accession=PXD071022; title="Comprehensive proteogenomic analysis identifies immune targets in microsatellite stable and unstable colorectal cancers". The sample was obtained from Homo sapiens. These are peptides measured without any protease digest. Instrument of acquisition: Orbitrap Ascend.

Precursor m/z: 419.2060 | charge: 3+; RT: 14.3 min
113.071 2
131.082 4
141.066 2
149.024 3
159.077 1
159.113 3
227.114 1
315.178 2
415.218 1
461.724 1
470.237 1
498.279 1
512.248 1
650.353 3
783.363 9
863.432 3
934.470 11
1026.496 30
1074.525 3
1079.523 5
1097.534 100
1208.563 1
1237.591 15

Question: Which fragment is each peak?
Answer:
y10	1097.534
y9	1026.496
y7	783.363
y10-18	1079.523
a2	131.082
b11	1074.525
internal-ASR	315.178
b2-18	141.066
y8^2+	470.237
b2	159.077
y8-17^2+	461.724
y4	512.248

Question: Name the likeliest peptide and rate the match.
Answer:
  GTASRPSSSRSY | 0.99

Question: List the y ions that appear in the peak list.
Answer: y4, y7, y8, y9 and y10.

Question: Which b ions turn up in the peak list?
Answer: b2 and b11.